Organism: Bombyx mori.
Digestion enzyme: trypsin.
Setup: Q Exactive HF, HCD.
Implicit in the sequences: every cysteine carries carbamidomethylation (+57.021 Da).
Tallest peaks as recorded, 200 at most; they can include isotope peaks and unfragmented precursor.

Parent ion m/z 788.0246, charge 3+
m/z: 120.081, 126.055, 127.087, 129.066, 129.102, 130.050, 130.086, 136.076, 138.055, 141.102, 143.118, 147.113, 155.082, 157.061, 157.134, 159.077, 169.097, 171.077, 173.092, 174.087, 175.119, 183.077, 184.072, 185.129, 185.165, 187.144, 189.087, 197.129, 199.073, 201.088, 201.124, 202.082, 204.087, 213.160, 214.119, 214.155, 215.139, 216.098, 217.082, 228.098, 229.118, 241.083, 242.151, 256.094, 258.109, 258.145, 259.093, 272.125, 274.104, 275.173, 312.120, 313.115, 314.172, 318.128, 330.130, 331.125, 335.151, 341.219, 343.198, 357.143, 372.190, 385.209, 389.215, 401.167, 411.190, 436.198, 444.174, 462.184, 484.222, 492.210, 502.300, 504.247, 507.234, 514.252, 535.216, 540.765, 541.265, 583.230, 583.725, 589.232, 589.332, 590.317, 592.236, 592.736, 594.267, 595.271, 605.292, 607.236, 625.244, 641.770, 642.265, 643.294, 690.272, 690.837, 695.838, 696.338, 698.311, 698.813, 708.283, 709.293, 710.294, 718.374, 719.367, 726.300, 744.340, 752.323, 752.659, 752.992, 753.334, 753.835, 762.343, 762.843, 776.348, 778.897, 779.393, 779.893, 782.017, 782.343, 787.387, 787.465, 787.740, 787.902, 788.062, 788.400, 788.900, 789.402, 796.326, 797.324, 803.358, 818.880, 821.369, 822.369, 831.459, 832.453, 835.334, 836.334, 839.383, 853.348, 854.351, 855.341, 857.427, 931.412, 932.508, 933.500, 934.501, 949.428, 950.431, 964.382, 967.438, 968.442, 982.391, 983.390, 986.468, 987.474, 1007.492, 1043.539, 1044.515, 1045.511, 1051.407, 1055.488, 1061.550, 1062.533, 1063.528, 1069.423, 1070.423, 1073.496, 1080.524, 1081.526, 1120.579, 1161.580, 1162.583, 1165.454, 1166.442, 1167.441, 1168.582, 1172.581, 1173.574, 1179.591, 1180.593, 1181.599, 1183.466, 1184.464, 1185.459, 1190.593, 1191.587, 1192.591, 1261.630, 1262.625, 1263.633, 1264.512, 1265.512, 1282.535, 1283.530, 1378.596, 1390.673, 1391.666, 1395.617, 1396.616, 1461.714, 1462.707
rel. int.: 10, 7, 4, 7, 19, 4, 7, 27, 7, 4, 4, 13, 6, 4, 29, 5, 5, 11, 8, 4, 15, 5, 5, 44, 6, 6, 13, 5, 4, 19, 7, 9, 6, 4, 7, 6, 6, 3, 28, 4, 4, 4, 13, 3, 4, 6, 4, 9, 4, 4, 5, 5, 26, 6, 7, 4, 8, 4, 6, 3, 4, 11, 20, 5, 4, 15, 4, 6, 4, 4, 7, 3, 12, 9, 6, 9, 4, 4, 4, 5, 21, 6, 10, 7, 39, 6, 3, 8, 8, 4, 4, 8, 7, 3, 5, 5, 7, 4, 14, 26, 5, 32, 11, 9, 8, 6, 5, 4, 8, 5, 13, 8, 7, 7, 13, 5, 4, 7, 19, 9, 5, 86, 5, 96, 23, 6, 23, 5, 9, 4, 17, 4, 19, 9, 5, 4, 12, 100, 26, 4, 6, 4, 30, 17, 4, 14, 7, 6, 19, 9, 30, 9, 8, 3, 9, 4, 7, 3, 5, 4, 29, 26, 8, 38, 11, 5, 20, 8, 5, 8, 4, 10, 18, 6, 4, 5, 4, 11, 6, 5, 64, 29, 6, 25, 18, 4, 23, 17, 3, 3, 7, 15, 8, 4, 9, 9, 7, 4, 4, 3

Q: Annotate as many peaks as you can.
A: 136.076 [immonium Y]; 155.082 [AT-H2O internal]; 159.077 [TG internal]; 173.092 [AT internal]; 174.087 [NS-CO internal]; 175.119 [y1]; 184.072 [NS-H2O internal]; 185.165 [LV-CO internal]; 187.144 [TI-CO internal]; 189.087 [a2]; 197.129 [TI-H2O internal]; 199.073 [b2-H2O]; 202.082 [NS internal]; 213.160 [LV internal]; 214.119 [VN internal]; 214.155 [IQ-CO internal]; 215.139 [TI internal]; 217.082 [b2]; 242.151 [IQ internal]; 256.094 [DTG-H2O internal]; 274.104 [DTG internal]; 313.115 [NSE-H2O internal]; 318.128 [b3]; 331.125 [NSE internal]; 335.151 [y2]; 341.219 [QLV internal]; 343.198 [TIQ internal]; 357.143 [b4-H2O]; 436.198 [y3]; 444.174 [b5-H2O]; 462.184 [b5]; 507.234 [y4]; 535.216 [y10^2]; 583.230 [y11-H2O^2]; 583.725 [y11-NH3^2]; 592.236 [y11^2]; 592.736 [y11^2 iso1]; 594.267 [y5]; 595.271 [y5 iso1]; 607.236 [b6-H2O]; 625.244 [b6]; 641.770 [y12^2]; 698.311 [y13^2]; 698.813 [y13^2 iso1]; 708.283 [b7-H2O]; 709.293 [y6]; 710.294 [y6 iso1]; 726.300 [b7]; 753.334 [y14-H2O^2]; 753.835 [y14-H2O^2 iso1]; 762.343 [y14^2]; 762.843 [y14^2 iso1]; 782.017 [prec-H2O^3]; 782.343 [prec-NH3^3]; 796.326 [y7]; 797.324 [y7 iso1]; 818.880 [y15^2]; 821.369 [b8-H2O]; 822.369 [b8-H2O iso1]; 835.334 [y8-H2O]; 836.334 [y8-H2O iso1]; 839.383 [b8]; 853.348 [y8]; 854.351 [y8 iso1]; 949.428 [b9-H2O]; 950.431 [b9-H2O iso1]; 964.382 [y9-H2O]; 967.438 [b9]; 968.442 [b9 iso1]; 982.391 [y9]; 983.390 [y9 iso1]; 1051.407 [y10-H2O]; 1069.423 [y10]; 1070.423 [y10 iso1]; 1073.496 [y20^2]; 1080.524 [b10]; 1081.526 [b10 iso1]; 1161.580 [b11-H2O]; 1162.583 [b11-H2O iso1]; 1165.454 [y11-H2O]; 1166.442 [y11-NH3]; 1167.441 [y11-NH3 iso1]; 1179.591 [b11]; 1180.593 [b11 iso1]; 1181.599 [b11 iso2]; 1183.466 [y11]; 1184.464 [y11 iso1]; 1185.459 [y11 iso2]; 1265.512 [y12-NH3]; 1282.535 [y12]; 1283.530 [y12 iso1]; 1378.596 [y13-NH3]; 1395.617 [y13]; 1396.616 [y13 iso1]

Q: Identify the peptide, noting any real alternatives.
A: TDTGSYTIQLVNSEGSDSATCR
Est. probability: 99%
Probably co-isolated: LAEAEETIESLNQK/2 at m/z 787.91, with 147.113 [y1]; 185.129 [b2]; 275.173 [y2]; 314.172 [b3]; 385.209 [b4]; 389.215 [y3]; 502.300 [y4]; 514.252 [b5]; 589.332 [y5]; 643.294 [b6]; 718.374 [y6]; 744.340 [b7]; 831.459 [y7]; 857.427 [b8]; 932.508 [y8]; 986.468 [b9]; 1061.550 [y9]; 1190.593 [y10]; 1261.630 [y11]; 1390.673 [y12]; 1461.714 [y13]